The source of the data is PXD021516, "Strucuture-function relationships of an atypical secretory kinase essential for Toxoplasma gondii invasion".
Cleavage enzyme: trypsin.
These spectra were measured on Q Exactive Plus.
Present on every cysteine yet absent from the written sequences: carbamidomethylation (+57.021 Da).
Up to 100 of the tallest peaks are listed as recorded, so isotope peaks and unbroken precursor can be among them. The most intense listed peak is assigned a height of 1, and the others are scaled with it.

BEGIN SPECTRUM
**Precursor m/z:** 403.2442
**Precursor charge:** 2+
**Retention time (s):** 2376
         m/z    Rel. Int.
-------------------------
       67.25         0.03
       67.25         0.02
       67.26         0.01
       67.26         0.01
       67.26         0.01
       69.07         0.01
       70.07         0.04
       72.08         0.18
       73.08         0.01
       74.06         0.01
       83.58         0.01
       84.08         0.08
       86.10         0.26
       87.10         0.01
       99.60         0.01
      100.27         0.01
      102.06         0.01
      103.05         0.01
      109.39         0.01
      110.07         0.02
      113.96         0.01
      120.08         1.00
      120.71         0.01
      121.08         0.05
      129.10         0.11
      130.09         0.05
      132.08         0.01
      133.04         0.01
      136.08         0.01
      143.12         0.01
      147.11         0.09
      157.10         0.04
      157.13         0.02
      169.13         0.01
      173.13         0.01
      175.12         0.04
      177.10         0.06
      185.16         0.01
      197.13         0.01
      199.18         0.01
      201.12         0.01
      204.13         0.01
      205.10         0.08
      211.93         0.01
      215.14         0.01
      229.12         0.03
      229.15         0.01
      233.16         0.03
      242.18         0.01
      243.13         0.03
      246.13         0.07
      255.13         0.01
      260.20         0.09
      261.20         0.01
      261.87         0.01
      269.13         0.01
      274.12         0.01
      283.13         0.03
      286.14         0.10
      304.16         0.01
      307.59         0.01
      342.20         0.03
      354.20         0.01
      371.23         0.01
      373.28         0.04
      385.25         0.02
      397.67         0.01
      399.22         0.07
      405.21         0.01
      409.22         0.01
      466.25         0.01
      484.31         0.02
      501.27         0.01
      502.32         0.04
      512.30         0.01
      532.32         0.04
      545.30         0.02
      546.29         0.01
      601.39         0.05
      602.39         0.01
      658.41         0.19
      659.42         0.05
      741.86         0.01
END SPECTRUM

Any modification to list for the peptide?
Negative.

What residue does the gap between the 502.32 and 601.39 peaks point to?
The residue matching the gap of 99.07 is valine (V), residue mass 99.07.

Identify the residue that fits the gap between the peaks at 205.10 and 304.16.
The gap amounts to 99.06; the matching residue is valine (V) at residue mass 99.07.

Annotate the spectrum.
m/z 147.11: y1 +K
m/z 260.20: y2 +L
m/z 373.28: y3 +I
m/z 502.32: y4 +E
m/z 601.39: y5 +V
m/z 658.41: y6 +G
m/z 205.10: b2 +FG
m/z 304.16: b3 +V
m/z 546.29: b5 +EI
m/z 129.10: y1-H2O
m/z 130.09: y1-NH3
m/z 242.18: y2-H2O
m/z 484.31: y4-H2O
m/z 177.10: a2
m/z 157.10: internal-GV
m/z 201.12: internal-VE-CO
m/z 215.14: internal-EI-CO
m/z 229.12: internal-VE
m/z 243.13: internal-EI
m/z 286.14: internal-GVE
m/z 342.20: internal-VEI
m/z 399.22: internal-GVEI
m/z 72.08: Imm-V
m/z 84.08: Imm-K-NH3
m/z 86.10: Imm-L/I
m/z 102.06: Imm-E
m/z 120.08: Imm-F
m/z 73.08: Imm-V isotope
m/z 87.10: Imm-L/I isotope
m/z 121.08: Imm-F isotope
m/z 261.20: y2 isotope
m/z 659.42: y6 isotope

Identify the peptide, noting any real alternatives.
1. FGVEILK - 0.99

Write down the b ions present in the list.
b2, b3 and b5.

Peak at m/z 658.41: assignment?
m/z: 658.41 | Ion: y6 | Description: the last 6 residues (GVEILK), charge 1+

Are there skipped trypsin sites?
Count: 0.

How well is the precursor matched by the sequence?
The m/z calculates to 403.2445, so the error is -0.9 ppm.